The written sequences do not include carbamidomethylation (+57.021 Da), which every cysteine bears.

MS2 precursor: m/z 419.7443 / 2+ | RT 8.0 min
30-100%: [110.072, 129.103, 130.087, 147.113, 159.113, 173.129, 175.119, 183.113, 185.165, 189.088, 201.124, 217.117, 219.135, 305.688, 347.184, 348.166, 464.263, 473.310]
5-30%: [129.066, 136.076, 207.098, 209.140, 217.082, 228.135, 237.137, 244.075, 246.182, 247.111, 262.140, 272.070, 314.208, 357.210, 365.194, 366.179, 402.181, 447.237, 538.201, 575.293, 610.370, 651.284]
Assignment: EVHVQVK
Match probability: 98%
Other contenders: -
Modifications: none
Error: +3.8 ppm
Intensity explained: 47%
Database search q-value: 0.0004
Neutral mass: 837.474 Da
Stretches of unproven order: E1-V2, V4-Q5
What each peak is: y1 147.113, y2 246.182, y4 473.310, y5 610.370, y5^2 305.688, b3 366.179, y1-18 129.103, y1-17 130.087, y3-17 357.210, b3-18 348.166, b4-18 447.237, b5-18 575.293, a2 201.124, HVQ internal 365.194, VHVQ internal 464.263, H immonium 110.072

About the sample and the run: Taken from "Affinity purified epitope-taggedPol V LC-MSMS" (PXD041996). The specimen is from Arabidopsis thaliana. The sample: strain: T87 cell line; material: cultured cells; genotype: stably expressing 3xFLAG-10xHis-NRPE1 and GFP; extract: anti-FLAG affinity purified Pol V complex; medium: JPL3 medium. Peptides were produced with trypsin as the protease. Spectra were recorded on Q Exactive using HCD fragmentation.